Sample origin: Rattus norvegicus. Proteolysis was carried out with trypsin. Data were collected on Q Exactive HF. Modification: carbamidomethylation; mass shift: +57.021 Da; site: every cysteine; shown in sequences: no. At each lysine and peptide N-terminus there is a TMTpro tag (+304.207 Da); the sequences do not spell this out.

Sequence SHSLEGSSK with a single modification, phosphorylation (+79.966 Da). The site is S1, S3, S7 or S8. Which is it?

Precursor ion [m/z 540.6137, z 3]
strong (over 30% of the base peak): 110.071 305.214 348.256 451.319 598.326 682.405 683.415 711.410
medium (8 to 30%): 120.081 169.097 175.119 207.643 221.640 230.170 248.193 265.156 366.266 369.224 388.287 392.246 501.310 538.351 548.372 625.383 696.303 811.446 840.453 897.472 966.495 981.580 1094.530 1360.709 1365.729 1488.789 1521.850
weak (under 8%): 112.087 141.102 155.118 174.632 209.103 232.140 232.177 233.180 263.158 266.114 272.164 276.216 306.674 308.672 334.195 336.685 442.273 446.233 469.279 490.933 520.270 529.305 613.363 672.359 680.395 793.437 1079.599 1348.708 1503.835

Agreement with b2^2 at 265.156, b1 at 392.246 and b2 at 529.305 is found for S3 but not for S1. There is a fit between y4 at 682.405, b3 at 696.303 and y5 at 811.446 and S3, and none between y4 at 682.405, b3 at 696.303 and y5 at 811.446 and S7. The signal assigned to y2 at 538.351, y4 at 682.405 and b3 at 696.303 is compatible with S3 and not with S8. S3 carries the modification: SHS[+79.9663]LEGSSK.

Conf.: very strong
Peak identities: b3-H3PO4 (598.326); H immonium (110.071); y4 (682.405); y1 (451.319); tag ion (305.214); b4-H3PO4 (711.410); b3 (696.303); y2 (538.351); a2 (501.310); b5-H3PO4 (840.453); y5 (811.446); b1 (392.246); b2^2 (265.156); y3 (625.383); b6-H3PO4 (897.472); b2 (529.305); y5-H2O (793.437)